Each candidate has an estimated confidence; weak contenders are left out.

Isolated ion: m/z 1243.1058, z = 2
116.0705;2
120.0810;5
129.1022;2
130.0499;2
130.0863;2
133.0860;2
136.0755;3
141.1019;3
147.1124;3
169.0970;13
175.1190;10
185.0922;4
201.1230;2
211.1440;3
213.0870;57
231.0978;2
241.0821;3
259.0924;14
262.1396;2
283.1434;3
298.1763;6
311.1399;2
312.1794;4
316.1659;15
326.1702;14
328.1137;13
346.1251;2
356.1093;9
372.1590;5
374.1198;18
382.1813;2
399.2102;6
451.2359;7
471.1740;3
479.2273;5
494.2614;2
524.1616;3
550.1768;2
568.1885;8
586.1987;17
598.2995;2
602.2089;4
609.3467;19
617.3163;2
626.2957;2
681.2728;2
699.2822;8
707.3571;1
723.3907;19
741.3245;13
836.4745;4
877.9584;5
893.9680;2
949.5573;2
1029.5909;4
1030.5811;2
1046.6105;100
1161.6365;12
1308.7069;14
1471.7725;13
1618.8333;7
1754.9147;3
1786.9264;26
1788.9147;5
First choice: (+27.99)-TEDPDLPAFYFDPLINPISHR - 85%
Elemental formula: C115H165N27O35; Calculated monoisotopic mass: 2484.1961 Da; Precursor mass error: +0.4 ppm; Matched intensity: 90%; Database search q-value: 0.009; Neutral mass: 2484.197 Da; Order taken from the database: P7-A8, P17-I18
Fragment ions: imm(F) 120.0810, b1+ 130.0499, imm(Y) 136.0755, internal PA-CO 141.1019, internal PA 169.0970, y1+ 175.1190, internal DP-CO 185.0922, internal IS 201.1230, internal LP 211.1440, internal DP 213.0870, a2+ 231.0978, b2-H2O+ 241.0821, b2+ 259.0924, internal FY-CO 283.1434, internal PIS 298.1763, internal FY 311.1399, y2+ 312.1794, internal PAF 316.1659, internal PDL 326.1702, internal DPD 328.1137, a3+ 346.1251, b3-H2O+ 356.1093, b3+ 374.1198, y3-NH3+ 382.1813, y3+ 399.2102, b4+ 471.1740, internal PAFY 479.2273, internal PDLPA 494.2614, b5-H2O+ 568.1885, b5+ 586.1987, y5+ 609.3467, internal PAFYF 626.2957, b6-H2O+ 681.2728, b6+ 699.2822, y6+ 723.3907, internal PAFYFD 741.3245, y7+ 836.4745, y15++ 893.9680, y8+ 949.5573, y9-NH3+ 1029.5909, y9+ 1046.6105, y10+ 1161.6365, y11+ 1308.7069, y12+ 1471.7725, y13+ 1618.8333, y15+ 1786.9264

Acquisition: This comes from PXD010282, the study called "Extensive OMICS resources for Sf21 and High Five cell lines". Species listed for the study: Spodoptera frugiperda and Trichoplusia ni. The sample: strain: Sf21; material: cells; extract: tryptic peptides, high pH reversed-phase prefractionated; method: MaxQuant Andromeda peak list, HCD FTMS. Peptides were produced with trypsin as the protease. The software merged each recognised isotope cluster into one peak at charge 1.